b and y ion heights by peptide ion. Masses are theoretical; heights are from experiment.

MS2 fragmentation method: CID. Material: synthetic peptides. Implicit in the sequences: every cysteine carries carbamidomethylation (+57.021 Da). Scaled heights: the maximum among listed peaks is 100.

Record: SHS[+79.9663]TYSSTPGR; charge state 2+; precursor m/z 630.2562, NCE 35
m=225.098 i=6.00 <b2>
m=232.140 i=2.00 <y2>
m=259.140 i=1.00 <y5^2>
m=302.656 i=2.00 <y6^2>
m=329.193 i=81.98 <y3>
m=392.097 i=10.00 <b3>
m=415.639 i=2.00 <b7^2>
m=430.241 i=33.01 <y4>
m=434.712 i=3.00 <y8^2>
m=466.163 i=2.00 <b8^2>
m=493.144 i=18.01 <b4>
m=514.690 i=3.00 <b9^2>
m=517.273 i=40.99 <y5>
m=518.211 i=4.00 <y9^2>
m=586.740 i=9.00 <y10^2>
m=604.305 i=100.00 <y6>
m=656.208 i=16.00 <b5>
m=743.240 i=7.00 <b6>
m=767.368 i=52.98 <y7>
m=830.272 i=8.00 <b7>
m=868.416 i=58.98 <y8>
m=931.319 i=25.00 <b8>
m=1035.414 i=4.00 <y9>

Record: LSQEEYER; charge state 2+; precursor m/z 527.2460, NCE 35
m=175.119 i=18.99 <y1>
m=201.123 i=18.99 <b2>
m=298.637 i=2.00 <y4^2>
m=304.162 i=25.00 <y2>
m=329.182 i=7.00 <b3>
m=363.159 i=3.00 <y5^2>
m=427.188 i=100.00 <y6^2>
m=458.225 i=20.00 <b4>
m=467.225 i=39.99 <y3>
m=470.704 i=37.99 <y7^2>
m=587.267 i=9.00 <b5>
m=596.267 i=31.01 <y4>
m=725.310 i=56.01 <y5>
m=750.330 i=6.00 <b6>
m=853.369 i=40.99 <y6>
m=879.373 i=11.00 <b7>
m=940.401 i=21.00 <y7>

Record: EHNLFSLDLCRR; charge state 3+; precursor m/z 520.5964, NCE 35
m=267.109 i=2.00 <b2>
m=302.671 i=20.00 <y4^2>
m=360.185 i=1.00 <y5^2>
m=364.672 i=2.00 <b6^2>
m=416.727 i=3.00 <y6^2>
m=460.243 i=23.00 <y7^2>
m=533.777 i=41.99 <y8^2>
m=590.319 i=18.01 <y9^2>
m=604.335 i=1.00 <y4>
m=647.340 i=100.00 <y10^2>
m=693.335 i=2.00 <b11^2>

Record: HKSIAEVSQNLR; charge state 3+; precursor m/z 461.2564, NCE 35
m=175.119 i=4.00 <y1>
m=201.627 i=5.00 <y3^2>
m=266.161 i=6.00 <b2>
m=269.161 i=5.00 <b5^2>
m=288.203 i=7.00 <y2>
m=309.172 i=21.00 <y5^2>
m=333.682 i=16.00 <b6^2>
m=358.706 i=17.00 <y6^2>
m=383.216 i=58.98 <b7^2>
m=402.246 i=28.00 <y3>
m=423.227 i=2.00 <y7^2>
m=426.732 i=14.00 <b8^2>
m=466.277 i=2.00 <b4>
m=490.762 i=8.00 <b9^2>
m=530.305 i=37.01 <y4>
m=537.314 i=8.00 <b5>
m=547.783 i=4.00 <b10^2>
m=558.804 i=1.00 <y10^2>
m=604.325 i=5.00 <b11^2>
m=617.337 i=100.00 <y5>
m=666.357 i=20.00 <b6>
m=716.405 i=21.00 <y6>
m=765.425 i=13.00 <b7>
m=845.448 i=3.00 <y7>
m=852.457 i=1.00 <b8>